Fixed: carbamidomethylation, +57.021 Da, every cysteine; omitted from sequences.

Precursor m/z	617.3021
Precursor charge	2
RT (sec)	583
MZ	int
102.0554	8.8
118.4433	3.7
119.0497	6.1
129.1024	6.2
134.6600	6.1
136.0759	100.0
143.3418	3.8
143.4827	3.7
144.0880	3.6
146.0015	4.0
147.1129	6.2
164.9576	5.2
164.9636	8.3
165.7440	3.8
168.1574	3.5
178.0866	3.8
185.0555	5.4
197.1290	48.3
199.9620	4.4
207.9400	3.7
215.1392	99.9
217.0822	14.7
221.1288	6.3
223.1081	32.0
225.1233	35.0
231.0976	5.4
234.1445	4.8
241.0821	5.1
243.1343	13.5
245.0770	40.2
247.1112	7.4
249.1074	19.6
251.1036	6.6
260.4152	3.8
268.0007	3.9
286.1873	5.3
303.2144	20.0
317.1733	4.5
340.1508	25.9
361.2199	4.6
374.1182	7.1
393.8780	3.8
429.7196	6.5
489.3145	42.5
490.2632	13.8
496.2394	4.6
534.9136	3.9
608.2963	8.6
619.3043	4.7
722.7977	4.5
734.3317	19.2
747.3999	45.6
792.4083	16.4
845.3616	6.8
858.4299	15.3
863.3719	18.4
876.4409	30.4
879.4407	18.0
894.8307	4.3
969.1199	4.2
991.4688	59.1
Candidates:
#1 ELDEEESVRK (confidence 99%)
Chemical formula: C50H84N14O22 | Theoretical neutral mass: 1232.5885 Da | Precursor error: +1.0 ppm | Matched intensity: 53% | Backbone bonds with an ion: 6 of 9 | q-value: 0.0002 | Precursor neutral mass: 1232.590 Da | Order not fixed by the main ion series: E1-L2, S7-V8
Annotated peaks:
* 102.0554 = a1
* 129.1024 = y1-H2O
* 147.1129 = y1
* 215.1392 = a2
* 217.0822 = internal ES
* 225.1233 = b2-H2O
* 243.1343 = b2
* 245.0770 = internal DE
* 286.1873 = y2-NH3
* 303.2144 = y2
* 340.1508 = b3-H2O
* 374.1182 = internal DEE
* 429.7196 = y7-H2O++
* 489.3145 = y4
* 496.2394 = y8++
* 608.2963 = precursor-H2O++
* 747.3999 = y6
* 858.4299 = y7-H2O
* 876.4409 = y7
* 991.4688 = y8

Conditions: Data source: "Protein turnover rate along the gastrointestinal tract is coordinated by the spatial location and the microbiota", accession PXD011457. Material from Mus musculus was analysed. Sample details: fraction: SAX fraction pH 3. Protein digestion was performed with trypsin. The data were collected using HCD fragmentation.